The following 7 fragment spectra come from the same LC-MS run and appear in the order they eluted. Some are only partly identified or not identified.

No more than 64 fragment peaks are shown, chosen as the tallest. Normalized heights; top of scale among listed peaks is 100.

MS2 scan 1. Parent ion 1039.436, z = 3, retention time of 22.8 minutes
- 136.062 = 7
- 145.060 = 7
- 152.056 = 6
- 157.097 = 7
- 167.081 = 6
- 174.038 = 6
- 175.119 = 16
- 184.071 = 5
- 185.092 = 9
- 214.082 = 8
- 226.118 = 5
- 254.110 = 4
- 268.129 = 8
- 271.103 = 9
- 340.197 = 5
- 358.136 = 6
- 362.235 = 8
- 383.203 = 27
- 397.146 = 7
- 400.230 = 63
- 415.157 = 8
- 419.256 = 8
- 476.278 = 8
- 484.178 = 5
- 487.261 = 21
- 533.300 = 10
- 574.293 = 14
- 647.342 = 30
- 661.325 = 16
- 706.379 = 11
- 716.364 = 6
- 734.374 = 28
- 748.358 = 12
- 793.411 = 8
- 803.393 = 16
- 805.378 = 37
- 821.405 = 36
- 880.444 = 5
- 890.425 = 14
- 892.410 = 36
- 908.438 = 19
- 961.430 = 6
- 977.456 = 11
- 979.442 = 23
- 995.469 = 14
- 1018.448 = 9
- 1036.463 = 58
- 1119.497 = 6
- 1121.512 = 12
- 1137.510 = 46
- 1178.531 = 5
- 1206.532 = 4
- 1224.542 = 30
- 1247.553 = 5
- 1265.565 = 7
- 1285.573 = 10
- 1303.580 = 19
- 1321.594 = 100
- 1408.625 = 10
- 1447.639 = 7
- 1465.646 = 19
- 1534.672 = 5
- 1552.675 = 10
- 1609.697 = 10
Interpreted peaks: y1 (175.119), y4 (400.230), y5 (487.261), y6 (574.293), y7 (661.325), y8 (748.358), y9 (805.378), y10 (892.410), y11 (979.442), y12 (1036.463), y13 (1137.510), y14 (1224.542), y15 (1321.594), y16 (1408.625), y17 (1465.646), y18 (1552.675), y19 (1609.697), b1 (362.235), b2 (419.256), b3 (476.278), b4 (533.300), b5 (647.342), b6 (734.374), b7 (821.405), b8 (908.438), b9 (995.469), y4-NH3 (383.203), y11-H2O (961.430), y12-H2O (1018.448), y13-H2O (1119.497), y14-H2O (1206.532), y15-H2O (1303.580), y17-H2O (1447.639), y18-H2O (1534.672), b6-H2O (716.364), b7-H2O (803.393), b8-H2O (890.425), b9-H2O (977.456), b11-H3PO4 (1121.512), b12-H3PO4 (1178.531), b13-H3PO4 (1265.565), a6 (706.379), a7 (793.411), a8 (880.444), internal SG (145.060), internal SP-CO (157.097), internal SP-H2O (167.081), internal SP (185.092), internal PGA (226.118)
Top candidate: (tmtpro)-GGGGNSSSSGS(ph)GSGSGSGSPSTGSSGSSSSPGAR [50%]; else (tmtpro)-GGGGNSSSSGSGS(ph)GSGSGSPSTGSSGSSSSPGAR [25%]; else (tmtpro)-GGGGNSSSSGSGSGS(ph)GSGSPSTGSSGSSSSPGAR [15%]

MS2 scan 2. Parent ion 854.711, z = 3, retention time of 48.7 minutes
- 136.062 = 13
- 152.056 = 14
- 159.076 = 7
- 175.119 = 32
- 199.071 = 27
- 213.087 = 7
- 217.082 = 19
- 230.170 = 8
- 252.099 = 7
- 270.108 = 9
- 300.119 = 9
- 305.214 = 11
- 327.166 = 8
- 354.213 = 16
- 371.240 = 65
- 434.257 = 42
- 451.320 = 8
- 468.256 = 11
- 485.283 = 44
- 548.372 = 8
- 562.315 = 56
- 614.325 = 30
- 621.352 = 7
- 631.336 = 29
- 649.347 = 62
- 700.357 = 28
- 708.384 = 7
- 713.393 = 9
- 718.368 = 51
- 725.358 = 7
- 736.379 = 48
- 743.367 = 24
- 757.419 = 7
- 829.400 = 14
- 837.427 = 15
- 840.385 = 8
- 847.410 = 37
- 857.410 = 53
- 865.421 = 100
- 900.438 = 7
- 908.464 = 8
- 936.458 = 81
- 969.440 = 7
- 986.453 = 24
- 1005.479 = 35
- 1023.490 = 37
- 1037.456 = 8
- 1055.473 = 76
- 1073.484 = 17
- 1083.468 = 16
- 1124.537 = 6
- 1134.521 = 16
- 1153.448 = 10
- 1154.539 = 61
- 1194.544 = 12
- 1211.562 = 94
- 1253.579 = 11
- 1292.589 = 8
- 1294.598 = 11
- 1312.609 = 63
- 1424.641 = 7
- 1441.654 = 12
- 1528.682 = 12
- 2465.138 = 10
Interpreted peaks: y1 (175.119), y3 (371.240), y4 (485.283), y5 (614.325), y6 (743.367), y7 (857.410), y8 (986.453), y9 (1153.448), b1 (434.257), b2 (562.315), b3 (649.347), b4 (736.379), b5 (865.421), b6 (936.458), b7 (1023.490), b9 (1253.579), y3-NH3 (354.213), y4-NH3 (468.256), y6-H2O (725.358), y7-NH3 (840.385), y9-H3PO4 (1055.473), y10-H3PO4 (1154.539), y11-H3PO4 (1211.562), y12-H3PO4 (1312.609), y13-H3PO4 (1441.654), y14-H3PO4 (1528.682), b3-H2O (631.336), b4-H2O (718.368), b5-H2O (847.410), b7-H2O (1005.479), b8-H2O (1134.521), b10-H2O (1292.589), a3 (621.352), a4 (708.384), a5 (837.427), a6 (908.464), internal AS (159.076), internal SE-H2O (199.071), internal SE (217.082), cleaved tag (305.214)
Top candidate: (tmtpro)-EQSSEASETGVS(ph)ENEENPVR [99%]
Modifications: a TMTpro tag on the N-terminus and phosphorylation on S12
Calculated monoisotopic mass: 2561.1091 Da

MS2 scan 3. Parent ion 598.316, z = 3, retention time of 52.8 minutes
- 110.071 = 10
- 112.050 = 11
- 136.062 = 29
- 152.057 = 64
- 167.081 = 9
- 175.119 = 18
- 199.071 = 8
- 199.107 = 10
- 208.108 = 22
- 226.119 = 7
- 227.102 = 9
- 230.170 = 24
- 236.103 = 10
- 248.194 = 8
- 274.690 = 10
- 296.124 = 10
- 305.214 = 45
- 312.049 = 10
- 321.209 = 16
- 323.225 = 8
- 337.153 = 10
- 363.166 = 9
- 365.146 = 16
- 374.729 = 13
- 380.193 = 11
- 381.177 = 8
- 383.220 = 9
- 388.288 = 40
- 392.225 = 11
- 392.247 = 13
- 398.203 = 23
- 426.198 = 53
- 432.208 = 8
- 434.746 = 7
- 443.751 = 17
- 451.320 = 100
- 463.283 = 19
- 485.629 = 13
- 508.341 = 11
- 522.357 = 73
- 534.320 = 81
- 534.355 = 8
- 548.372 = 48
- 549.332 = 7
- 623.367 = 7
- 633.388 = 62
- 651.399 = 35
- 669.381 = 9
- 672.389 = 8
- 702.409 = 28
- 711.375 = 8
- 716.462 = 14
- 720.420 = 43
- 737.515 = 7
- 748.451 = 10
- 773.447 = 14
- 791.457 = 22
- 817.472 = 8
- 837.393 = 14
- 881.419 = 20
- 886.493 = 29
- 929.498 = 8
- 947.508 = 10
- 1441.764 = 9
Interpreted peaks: y1 (451.320), y2 (522.357), y3 (651.399), y4 (748.451), y4++ (374.729), b1 (392.247), b2 (463.283), b3 (534.320), b4 (633.388), b5 (720.420), b6 (791.457), y5-H3PO4 (817.472), b5-H2O (702.409), b6-H2O (773.447), b8-H3PO4 (947.508), internal PE-CO (199.107), internal PE (227.102), cleaved tag (305.214)
Top candidate: (tmtpro)-SAAVSASS(ph)PEAK(tmtpro) [85%]; else (tmtpro)-SAAVSAS(ph)SPEAK(tmtpro) [15%]
Modifications: a TMTpro tag on the N-terminus, phosphorylation on S8 and a TMTpro tag on K12
Calculated monoisotopic mass: 1791.9265 Da

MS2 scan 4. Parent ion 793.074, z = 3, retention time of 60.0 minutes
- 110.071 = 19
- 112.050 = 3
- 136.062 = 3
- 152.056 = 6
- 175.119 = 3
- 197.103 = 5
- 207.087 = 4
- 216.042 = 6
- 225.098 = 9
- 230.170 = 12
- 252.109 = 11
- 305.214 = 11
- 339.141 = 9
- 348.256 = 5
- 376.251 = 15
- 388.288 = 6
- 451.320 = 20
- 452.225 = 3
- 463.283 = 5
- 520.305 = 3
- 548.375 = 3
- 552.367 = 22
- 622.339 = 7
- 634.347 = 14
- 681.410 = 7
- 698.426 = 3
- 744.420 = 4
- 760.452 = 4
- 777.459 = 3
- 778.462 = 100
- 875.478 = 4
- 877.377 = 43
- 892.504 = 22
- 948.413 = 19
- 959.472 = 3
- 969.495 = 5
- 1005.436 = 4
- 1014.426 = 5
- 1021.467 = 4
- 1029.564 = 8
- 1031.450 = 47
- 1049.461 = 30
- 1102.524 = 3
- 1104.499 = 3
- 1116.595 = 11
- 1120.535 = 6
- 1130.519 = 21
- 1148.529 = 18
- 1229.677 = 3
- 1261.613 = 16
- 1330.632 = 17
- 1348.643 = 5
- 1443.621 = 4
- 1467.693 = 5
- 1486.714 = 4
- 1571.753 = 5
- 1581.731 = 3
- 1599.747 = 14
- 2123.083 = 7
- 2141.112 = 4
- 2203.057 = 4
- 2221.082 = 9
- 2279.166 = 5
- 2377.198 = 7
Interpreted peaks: y1 (451.320), y2 (552.367), y3 (681.410), y4 (778.462), y5 (892.504), y6 (1029.564), y7 (1116.595), y8 (1229.677), b1 (376.251), b2 (463.283), b3 (520.305), b4 (634.347), b5 (877.377), b6 (948.413), b7 (1049.461), b8 (1148.529), b9 (1261.613), b10 (1348.643), b12 (1599.747), y4-H2O (760.452), y5-NH3 (875.478), b7-H2O (1031.450), b8-H2O (1130.519), b10-H2O (1330.632), b11-H2O (1467.693), b12-H2O (1581.731), a1 (348.256), a7 (1021.467), a8 (1120.535), a12 (1571.753), prec (2377.198), internal SH-CO (197.103), internal SH-H2O (207.087), internal SH (225.098), internal HN (252.109), internal SHN (339.141), internal ISHN (452.225), Imm-H (110.071), Imm-Y(ph) (216.042), cleaved tag (305.214)
Top candidate: (tmtpro)-ASGNY(ph)ATVISHNPETK(tmtpro) [99%]
Modifications: a TMTpro tag on the N-terminus, phosphorylation on Y5 and a TMTpro tag on K16
Calculated monoisotopic mass: 2376.1972 Da

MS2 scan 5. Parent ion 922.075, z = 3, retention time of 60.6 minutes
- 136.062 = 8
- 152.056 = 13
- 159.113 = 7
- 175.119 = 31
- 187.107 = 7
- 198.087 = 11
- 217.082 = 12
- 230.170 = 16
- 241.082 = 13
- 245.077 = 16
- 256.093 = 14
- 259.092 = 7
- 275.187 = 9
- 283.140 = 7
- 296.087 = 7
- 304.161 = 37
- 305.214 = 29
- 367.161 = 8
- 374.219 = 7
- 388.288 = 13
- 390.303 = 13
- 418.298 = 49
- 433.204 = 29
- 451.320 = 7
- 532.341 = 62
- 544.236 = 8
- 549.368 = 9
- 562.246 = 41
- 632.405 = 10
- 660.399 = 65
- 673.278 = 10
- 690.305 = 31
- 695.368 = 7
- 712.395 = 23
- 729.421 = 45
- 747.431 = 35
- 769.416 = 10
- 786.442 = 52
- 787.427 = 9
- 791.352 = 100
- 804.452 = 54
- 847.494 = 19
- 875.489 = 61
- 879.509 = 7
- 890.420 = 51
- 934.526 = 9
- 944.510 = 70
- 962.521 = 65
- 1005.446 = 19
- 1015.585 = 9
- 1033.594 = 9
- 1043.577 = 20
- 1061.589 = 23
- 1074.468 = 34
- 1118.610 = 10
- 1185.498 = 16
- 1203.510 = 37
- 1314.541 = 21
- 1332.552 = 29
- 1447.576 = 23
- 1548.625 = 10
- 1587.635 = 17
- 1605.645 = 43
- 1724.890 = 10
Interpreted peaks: y1 (175.119), y2 (304.161), y3 (433.204), y4 (562.246), y5 (690.305), y6 (791.352), y7 (890.420), y8 (1005.446), b1 (418.298), b2 (532.341), b3 (660.399), b4 (747.431), b5 (804.452), b6 (875.489), b7 (962.521), b8 (1061.589), b9 (1118.610), y4-H2O (544.236), y5-NH3 (673.278), y9-H3PO4 (1074.468), y10-H3PO4 (1203.510), y11-H3PO4 (1332.552), y12-H3PO4 (1447.576), y13-H3PO4 (1548.625), y14-H3PO4 (1605.645), b4-H2O (729.421), b5-H2O (786.442), b5-NH3 (787.427), b7-H2O (944.510), b8-H2O (1043.577), a1 (390.303), a3 (632.405), a6 (847.494), a7 (934.526), a8 (1033.594), internal SV-CO (159.113), internal SV (187.107), internal TD (217.082), internal EE-H2O (241.082), internal DE (245.077), internal EE (259.092), cleaved tag (305.214)
Top candidate: (tmtpro)-LNQSGASVGTDEES(ph)DVTQEEER [99%]
Modifications: a TMTpro tag on the N-terminus and phosphorylation on S14
Calculated monoisotopic mass: 2763.2045 Da

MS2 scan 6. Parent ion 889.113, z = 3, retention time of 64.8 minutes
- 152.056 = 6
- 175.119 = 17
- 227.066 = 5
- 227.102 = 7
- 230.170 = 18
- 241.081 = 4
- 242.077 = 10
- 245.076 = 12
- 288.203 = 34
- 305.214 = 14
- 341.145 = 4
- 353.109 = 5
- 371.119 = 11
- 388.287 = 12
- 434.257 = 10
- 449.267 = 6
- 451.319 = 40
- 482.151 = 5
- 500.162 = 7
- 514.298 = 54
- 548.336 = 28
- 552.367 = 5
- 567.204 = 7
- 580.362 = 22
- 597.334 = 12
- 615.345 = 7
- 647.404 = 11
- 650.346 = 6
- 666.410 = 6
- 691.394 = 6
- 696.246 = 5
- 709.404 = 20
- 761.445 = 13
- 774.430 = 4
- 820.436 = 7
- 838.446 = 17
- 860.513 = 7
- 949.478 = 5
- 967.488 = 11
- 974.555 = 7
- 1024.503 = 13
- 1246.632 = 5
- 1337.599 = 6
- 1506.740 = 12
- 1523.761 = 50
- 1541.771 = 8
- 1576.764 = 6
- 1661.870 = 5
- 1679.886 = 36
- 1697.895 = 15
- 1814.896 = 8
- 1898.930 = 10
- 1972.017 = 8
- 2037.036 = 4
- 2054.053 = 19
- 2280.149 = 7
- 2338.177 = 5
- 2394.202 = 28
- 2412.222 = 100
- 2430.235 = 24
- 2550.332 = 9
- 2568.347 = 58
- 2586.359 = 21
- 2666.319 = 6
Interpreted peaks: y1 (175.119), y2 (288.203), y4 (514.298), b2 (449.267), b3 (548.336), b4 (647.404), b5 (761.445), b6 (860.513), b7 (974.555), y5-H3PO4 (597.334), y9-H3PO4 (1024.503), b17-H3PO4 (2054.053), b19-H3PO4 (2280.149), cleaved tag (305.214)
Top candidate: (tmtpro)-GSVVNVNPTNTRPQSDT(ph)PEIR [75%]; else (tmtpro)-GSVVNVNPTNTRPQS(ph)DTPEIR [20%]

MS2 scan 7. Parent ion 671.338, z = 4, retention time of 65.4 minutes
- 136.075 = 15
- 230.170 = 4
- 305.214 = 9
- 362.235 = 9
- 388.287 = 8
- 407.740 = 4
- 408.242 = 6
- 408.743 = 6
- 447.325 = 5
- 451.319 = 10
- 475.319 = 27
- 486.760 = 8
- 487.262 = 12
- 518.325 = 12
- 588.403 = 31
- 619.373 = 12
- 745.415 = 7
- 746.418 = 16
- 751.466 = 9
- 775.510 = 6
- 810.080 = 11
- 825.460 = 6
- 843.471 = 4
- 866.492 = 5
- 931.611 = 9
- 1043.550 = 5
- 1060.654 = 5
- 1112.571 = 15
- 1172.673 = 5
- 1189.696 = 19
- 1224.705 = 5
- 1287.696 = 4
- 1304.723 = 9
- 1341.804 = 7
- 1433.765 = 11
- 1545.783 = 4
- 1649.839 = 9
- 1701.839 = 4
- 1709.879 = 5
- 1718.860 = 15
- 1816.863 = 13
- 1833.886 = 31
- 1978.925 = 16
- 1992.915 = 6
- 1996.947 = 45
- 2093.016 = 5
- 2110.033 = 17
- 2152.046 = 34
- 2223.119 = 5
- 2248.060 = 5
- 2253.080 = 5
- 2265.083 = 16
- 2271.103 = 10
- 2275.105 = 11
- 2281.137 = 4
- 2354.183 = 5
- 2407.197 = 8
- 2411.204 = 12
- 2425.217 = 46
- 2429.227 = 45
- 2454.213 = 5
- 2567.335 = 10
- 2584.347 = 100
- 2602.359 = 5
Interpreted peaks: y1 (451.319), y4 (775.510), y5 (931.611), y6 (1060.654), y7 (1189.696), y8 (1304.723), y9 (1433.765), y11 (1649.839), b1 (362.235), b2 (475.319), b3 (588.403), b4 (751.466), b5 (866.492), y7-NH3 (1172.673), y8-NH3 (1287.696), y10-NH3 (1545.783), y12-H3PO4 (1718.860), y13-H3PO4 (1833.886), y14-H3PO4 (1996.947), y15-H3PO4 (2110.033), y16-H3PO4 (2223.119), a2 (447.325), Imm-Y (136.075), cleaved tag (305.214)
Top candidate: (tmtpro)-GLLYDS(ph)SEEDEERPARK(tmtpro) [75%]; else (tmtpro)-GLLYDSS(ph)EEDEERPARK(tmtpro) [25%]

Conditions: Sample source (organism): Mus musculus. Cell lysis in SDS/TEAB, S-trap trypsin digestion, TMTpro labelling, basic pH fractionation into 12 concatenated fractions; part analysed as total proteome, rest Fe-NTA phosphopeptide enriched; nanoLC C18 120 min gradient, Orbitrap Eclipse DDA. Sample details: material: chondrocytes; extract: phosphopeptide enriched (Fe-NTA); fraction: 07. The peptides result from digestion with trypsin.